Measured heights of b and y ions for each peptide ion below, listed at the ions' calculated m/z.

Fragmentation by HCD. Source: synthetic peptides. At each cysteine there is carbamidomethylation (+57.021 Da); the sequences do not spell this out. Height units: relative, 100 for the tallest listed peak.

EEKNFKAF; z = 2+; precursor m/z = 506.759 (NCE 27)
166.086/100.0 (y1)
237.123/86.0 (y2)
259.092/11.0 (b2)
365.218/18.0 (y3)
377.716/30.0 (y6++)
424.219/42.0 (b7++)
442.237/27.0 (y7++)
501.230/8.0 (b4)
512.287/18.0 (y4)
626.330/33.0 (y5)
648.299/19.0 (b5)
754.425/36.0 (y6)
776.394/26.0 (b6)
847.431/11.0 (b7)

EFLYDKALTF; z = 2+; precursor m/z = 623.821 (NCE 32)
166.086/100.0 (y1)
267.134/48.2 (y2)
277.118/57.7 (b2)
390.202/9.4 (b3)
579.350/10.6 (y5)
694.377/24.7 (y6)
857.440/34.1 (y7)
867.425/11.8 (b7)
970.524/15.3 (y8)
980.509/8.2 (b8)

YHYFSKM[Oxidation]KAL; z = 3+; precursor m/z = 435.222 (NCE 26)
132.102/33.3 (y1)
203.139/9.5 (y2)
301.130/100.0 (b2)
420.736/11.9 (y7++)
464.193/21.4 (b3)
478.269/19.0 (y4)
502.268/64.3 (y8++)
551.263/14.3 (b8++)
570.797/59.5 (y9++)
586.781/16.7 (b9++)
611.261/11.9 (b4)
693.396/16.7 (y6)
698.293/4.8 (b5)
840.465/9.5 (y7)

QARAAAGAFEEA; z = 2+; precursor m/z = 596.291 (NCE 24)
219.098/29.2 (y2)
348.140/16.7 (y3)
349.191/16.7 (b8++)
422.725/37.5 (b9++)
487.246/100.0 (b10++)
495.209/12.5 (y4)
498.278/12.5 (b5)
551.767/75.0 (b11++)
569.315/16.7 (b6)
626.337/12.5 (b7)
697.374/87.5 (b8)
844.442/79.2 (b9)
973.485/87.5 (b10)

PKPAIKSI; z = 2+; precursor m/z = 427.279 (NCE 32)
132.102/5.0 (y1)
219.134/12.0 (y2)
226.155/58.0 (b2)
314.705/21.0 (y6++)
318.216/1.0 (b6++)
323.208/1.0 (b3)
347.229/47.0 (y3)
361.732/2.0 (b7++)
378.753/9.0 (y7++)
460.313/13.0 (y4)
507.329/4.0 (b5)
531.350/7.0 (y5)
628.403/100.0 (y6)
635.424/2.0 (b6)
756.498/6.0 (y7)

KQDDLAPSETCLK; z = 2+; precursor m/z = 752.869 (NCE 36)
147.113/13.0 (y1)
257.161/8.0 (b2)
260.197/12.0 (y2)
372.188/13.0 (b3)
417.705/2.0 (y7++)
420.228/24.0 (y3)
487.215/12.0 (b4)
521.275/26.0 (y4)
600.299/7.0 (b5)
650.318/8.0 (y5)
671.336/25.0 (b6)
679.816/2.0 (b12++)
737.350/9.0 (y6)
834.403/100.0 (y7)
855.421/2.0 (b8)
905.440/31.0 (y8)
984.463/4.0 (b9)
1018.524/12.0 (y9)
1085.511/3.0 (b10)
1133.551/7.0 (y10)
1245.542/3.0 (b11)
1248.578/16.0 (y11)
1358.626/2.0 (b12)
1376.636/3.0 (y12)

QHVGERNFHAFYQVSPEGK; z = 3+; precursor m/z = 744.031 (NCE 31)
147.113/7.0 (y1)
204.134/31.0 (y2)
266.125/10.0 (b2)
333.177/4.0 (y3)
365.193/6.0 (b3)
430.230/40.0 (y4)
517.262/23.0 (y5)
553.268/8.0 (b9++)
588.786/9.0 (b10++)
616.330/9.0 (y6)
631.812/3.0 (y11++)
662.321/7.0 (b11++)
743.852/21.0 (b12++)
744.389/100.0 (y7)
807.882/9.0 (b13++)
840.418/6.0 (y14++)
857.416/3.0 (b14++)
900.932/2.0 (b15++)
907.452/12.0 (y8)
933.450/12.0 (y16++)
968.470/5.0 (b8)
982.984/18.0 (y17++)
1054.520/11.0 (y9)
1105.529/1.0 (b9)
1125.557/11.0 (y10)
1262.616/1.0 (y11)

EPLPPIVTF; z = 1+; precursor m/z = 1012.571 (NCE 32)
227.103/100.0 (b2)
267.134/10.0 (y2)
366.202/20.0 (y3)
437.239/81.0 (b4)
534.292/19.0 (b5)
576.339/100.0 (y5)
647.376/22.0 (b6)
746.445/16.0 (b7)
786.476/24.0 (y7)